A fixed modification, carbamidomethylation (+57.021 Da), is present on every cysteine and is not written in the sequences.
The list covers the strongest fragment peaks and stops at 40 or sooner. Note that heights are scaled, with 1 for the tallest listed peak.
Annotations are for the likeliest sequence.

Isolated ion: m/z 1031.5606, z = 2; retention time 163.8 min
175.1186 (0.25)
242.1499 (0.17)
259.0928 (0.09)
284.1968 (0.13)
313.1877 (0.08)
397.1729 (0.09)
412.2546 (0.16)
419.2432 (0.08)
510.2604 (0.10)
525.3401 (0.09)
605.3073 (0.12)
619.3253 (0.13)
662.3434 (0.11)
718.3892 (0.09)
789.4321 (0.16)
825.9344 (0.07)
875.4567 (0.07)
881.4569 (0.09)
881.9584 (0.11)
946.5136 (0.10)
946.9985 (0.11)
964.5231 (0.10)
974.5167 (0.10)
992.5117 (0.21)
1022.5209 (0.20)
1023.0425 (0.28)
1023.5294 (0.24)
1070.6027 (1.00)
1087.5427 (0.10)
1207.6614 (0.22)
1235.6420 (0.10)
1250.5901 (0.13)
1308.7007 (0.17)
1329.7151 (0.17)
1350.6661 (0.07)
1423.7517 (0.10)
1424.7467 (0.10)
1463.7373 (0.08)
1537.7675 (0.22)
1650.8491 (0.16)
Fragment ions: 175.12 -> y(1) | 242.15 -> internal-IQ | 284.20 -> b(3) | 313.19 -> internal-AIQ | 412.25 -> b(4) | 419.24 -> y(3) | 525.34 -> b(5) | 619.33 -> y(5) | 718.39 -> y(6) | 789.43 -> y(7) | 825.93 -> y(15)²⁺ | 881.46 -> y(16)-NH3²⁺ | 881.96 -> y(16)-NH3²⁺+i | 946.51 -> y(17)²⁺ | 964.52 -> a(9) | 974.52 -> b(9)-H2O | 992.51 -> b(9) | 1023.04 -> prec-NH3²⁺ | 1070.60 -> y(10) | 1207.66 -> y(11) | 1308.70 -> y(12) | 1423.75 -> y(13) | 1424.75 -> y(13)+i | 1537.77 -> y(14) | 1650.85 -> y(15)
Putative IDs:
- VAIQLNDTHPAIAVAELMR - confident
Modifications: none
Chemical formula: C90H152N26O27S
Precursor error: +1.2 ppm
Share of listed intensity explained: 71%
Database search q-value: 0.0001
Precursor neutral mass: 2061.107 Da

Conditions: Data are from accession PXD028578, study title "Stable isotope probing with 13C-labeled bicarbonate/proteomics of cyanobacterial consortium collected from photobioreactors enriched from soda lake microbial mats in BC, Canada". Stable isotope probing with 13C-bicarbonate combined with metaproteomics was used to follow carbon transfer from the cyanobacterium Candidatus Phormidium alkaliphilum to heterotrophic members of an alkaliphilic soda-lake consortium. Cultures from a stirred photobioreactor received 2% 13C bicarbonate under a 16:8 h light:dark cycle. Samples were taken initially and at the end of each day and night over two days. Sample details: organism: cyanobacterial consortium (Candidatus Phormidium alkaliphilum with heterotrophic bacteria); material: cell pellet; treatment: 13C-bicarbonate (2% 13C); setting: stirred photobioreactor, 16:8 h light:dark. The digesting enzyme was trypsin. Instrument = Q Exactive; fragmentation = HCD.